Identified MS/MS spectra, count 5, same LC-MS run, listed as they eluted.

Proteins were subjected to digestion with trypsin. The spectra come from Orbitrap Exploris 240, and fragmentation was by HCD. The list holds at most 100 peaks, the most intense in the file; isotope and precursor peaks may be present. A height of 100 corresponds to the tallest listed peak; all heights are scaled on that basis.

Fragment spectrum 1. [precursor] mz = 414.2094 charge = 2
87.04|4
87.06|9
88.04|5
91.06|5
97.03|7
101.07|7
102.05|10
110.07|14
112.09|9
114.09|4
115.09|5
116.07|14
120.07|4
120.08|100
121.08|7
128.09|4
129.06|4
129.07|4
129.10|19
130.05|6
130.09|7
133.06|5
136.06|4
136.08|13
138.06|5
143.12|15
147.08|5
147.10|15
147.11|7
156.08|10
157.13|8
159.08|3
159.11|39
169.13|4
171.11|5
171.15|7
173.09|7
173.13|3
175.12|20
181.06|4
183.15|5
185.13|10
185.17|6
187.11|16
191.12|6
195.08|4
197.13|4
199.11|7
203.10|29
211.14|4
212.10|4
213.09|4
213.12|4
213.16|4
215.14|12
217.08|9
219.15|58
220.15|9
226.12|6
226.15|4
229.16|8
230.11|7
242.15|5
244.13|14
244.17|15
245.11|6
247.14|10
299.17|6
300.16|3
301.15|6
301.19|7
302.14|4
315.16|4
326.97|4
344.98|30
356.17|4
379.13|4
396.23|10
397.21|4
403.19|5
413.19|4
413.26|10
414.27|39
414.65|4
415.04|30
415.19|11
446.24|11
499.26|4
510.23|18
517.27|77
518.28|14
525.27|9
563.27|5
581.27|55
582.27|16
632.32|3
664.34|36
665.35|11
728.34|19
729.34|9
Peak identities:
120.08 → immonium F
517.27 → y5-CH4SO
219.15 → a2
581.27 → y5
664.34 → y6-CH4SO
175.12 → y1
728.34 → y6
510.23 → y4
582.27 → y5 M+1
518.28 → y5-CH4SO M+1
446.24 → y4-CH4SO
665.35 → y6-CH4SO M+1
247.14 → b2
729.34 → y6 M+1
112.09 → immonium R-NH3
220.15 → a2 M+1
121.08 → immonium F M+1
563.27 → y5-H2O
Possible identities:
1) VFATM[+15.9949]SR, 95%
Elemental formula: C35H58N10O11S
Mass error: +4.3 ppm

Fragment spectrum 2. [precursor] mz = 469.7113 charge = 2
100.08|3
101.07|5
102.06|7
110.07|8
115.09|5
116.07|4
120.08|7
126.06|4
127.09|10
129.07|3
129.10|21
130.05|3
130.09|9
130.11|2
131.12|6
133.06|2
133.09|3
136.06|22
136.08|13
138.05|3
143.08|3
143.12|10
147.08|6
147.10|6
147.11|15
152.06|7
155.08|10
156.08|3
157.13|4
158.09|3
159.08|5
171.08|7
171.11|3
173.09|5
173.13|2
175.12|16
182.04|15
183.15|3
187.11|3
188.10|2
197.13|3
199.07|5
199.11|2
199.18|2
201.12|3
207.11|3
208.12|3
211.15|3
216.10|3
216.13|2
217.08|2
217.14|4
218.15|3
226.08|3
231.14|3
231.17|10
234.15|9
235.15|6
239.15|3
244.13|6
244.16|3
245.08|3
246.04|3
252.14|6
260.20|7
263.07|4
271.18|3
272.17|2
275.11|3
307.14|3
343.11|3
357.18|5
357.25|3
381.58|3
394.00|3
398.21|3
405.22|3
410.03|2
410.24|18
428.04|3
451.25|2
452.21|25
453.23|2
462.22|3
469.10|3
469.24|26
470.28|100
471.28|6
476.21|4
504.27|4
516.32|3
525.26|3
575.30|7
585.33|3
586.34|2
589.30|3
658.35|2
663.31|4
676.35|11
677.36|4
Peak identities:
129.10 → y1-H2O
147.11 → y1
676.35 → y6
130.09 → y1-NH3
260.20 → y2
102.06 → immonium E
575.30 → y5
199.07 → b2-CH4SO
677.36 → y6 M+1
263.07 → b2
504.27 → y4
658.35 → y6-H2O
130.11 → y1-H2O M+1
Possible identities:
1) DM[+15.9949]TADELK, 90%
Elemental formula: C37H63N9O17S
Mass error: +1.9 ppm

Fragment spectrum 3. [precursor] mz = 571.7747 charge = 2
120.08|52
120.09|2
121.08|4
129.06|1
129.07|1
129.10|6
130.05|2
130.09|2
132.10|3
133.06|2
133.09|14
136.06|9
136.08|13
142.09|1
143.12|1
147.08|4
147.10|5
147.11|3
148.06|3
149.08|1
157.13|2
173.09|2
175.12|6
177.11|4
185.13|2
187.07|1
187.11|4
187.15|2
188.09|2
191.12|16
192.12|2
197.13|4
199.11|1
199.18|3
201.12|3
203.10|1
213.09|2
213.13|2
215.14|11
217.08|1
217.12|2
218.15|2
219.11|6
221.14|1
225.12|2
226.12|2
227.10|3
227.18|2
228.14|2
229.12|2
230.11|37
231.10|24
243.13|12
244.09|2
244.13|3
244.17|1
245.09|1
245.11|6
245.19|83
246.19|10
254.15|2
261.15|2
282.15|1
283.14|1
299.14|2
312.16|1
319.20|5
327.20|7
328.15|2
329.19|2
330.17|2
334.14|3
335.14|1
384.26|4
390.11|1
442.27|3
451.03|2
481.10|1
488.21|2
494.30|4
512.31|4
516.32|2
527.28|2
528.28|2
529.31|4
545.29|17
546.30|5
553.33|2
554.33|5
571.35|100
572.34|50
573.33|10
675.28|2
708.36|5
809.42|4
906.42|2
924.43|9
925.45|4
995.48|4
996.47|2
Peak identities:
120.08 → immonium F
545.29 → y5
191.12 → a2
136.08 → immonium Y
924.43 → y8
219.11 → b2
129.10 → y1-H2O
546.30 → y5 M+1
319.20 → y3
708.36 → y6
809.42 → y7
995.48 → y9
121.08 → immonium F M+1
147.11 → y1
334.14 → b3
201.12 → y2-NH3
527.28 → y5-H2O
130.09 → y1-NH3
996.47 → y9 M+1
328.15 → int. PET
906.42 → y8-H2O
192.12 → a2 M+1
218.15 → y2
Possible identities:
1) FADTYPETAK, 99%
Elemental formula: C52H75N11O18
Mass error: +5.0 ppm

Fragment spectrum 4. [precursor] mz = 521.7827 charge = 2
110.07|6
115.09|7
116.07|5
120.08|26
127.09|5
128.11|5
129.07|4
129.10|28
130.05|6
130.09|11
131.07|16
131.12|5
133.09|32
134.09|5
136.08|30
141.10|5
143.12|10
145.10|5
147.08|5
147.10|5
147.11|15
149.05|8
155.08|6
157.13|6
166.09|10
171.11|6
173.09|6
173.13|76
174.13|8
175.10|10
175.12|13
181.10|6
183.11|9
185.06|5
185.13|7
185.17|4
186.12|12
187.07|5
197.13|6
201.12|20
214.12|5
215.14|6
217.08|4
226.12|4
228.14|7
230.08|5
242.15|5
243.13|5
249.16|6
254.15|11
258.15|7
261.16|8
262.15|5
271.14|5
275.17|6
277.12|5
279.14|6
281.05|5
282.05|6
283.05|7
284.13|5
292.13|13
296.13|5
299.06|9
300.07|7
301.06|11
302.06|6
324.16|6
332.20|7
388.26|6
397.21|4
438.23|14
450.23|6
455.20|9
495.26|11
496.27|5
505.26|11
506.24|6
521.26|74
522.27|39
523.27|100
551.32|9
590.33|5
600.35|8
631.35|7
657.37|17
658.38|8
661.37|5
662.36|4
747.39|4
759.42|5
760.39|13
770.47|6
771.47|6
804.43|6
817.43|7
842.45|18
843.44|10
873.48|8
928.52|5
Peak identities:
173.13 → a2
136.08 → immonium Y
129.10 → y1-H2O
201.12 → b2
842.45 → y6
147.11 → y1
130.09 → y1-NH3
551.32 → y4
183.11 → b2-H2O
455.20 → int. YQY
174.13 → a2 M+1
258.15 → y2-NH3
275.17 → y2
388.26 → y3
662.36 → y5-NH3
Possible identities:
1) TVYQYLQK, 99%
Elemental formula: C49H75N11O14
Mass error: +1.3 ppm

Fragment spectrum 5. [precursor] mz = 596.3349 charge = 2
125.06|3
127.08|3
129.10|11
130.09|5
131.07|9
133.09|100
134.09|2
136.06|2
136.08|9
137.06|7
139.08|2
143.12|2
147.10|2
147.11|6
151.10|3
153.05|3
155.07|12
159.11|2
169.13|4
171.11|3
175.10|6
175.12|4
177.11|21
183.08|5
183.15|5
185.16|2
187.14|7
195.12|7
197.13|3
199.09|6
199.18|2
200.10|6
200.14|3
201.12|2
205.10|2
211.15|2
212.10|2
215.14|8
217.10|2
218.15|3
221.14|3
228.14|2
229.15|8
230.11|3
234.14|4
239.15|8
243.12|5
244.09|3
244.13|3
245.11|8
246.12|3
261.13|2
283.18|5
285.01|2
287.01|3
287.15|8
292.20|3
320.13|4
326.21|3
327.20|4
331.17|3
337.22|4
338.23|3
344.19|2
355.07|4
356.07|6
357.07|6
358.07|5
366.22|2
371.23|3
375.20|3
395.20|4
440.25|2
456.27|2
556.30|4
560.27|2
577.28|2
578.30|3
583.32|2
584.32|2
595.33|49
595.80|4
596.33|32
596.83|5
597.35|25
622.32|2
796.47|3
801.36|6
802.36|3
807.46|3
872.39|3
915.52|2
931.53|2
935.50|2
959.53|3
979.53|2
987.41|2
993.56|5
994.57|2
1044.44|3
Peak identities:
129.10 → y1-H2O
136.08 → immonium Y
215.14 → b2
187.14 → a2
147.11 → y1
130.09 → y1-NH3
197.13 → b2-H2O
959.53 → y8-H2O
622.32 → y5
344.19 → b3
Possible identities:
1) TLELLSQYPK, 90%
Elemental formula: C55H90N12O17
Mass error: +0.5 ppm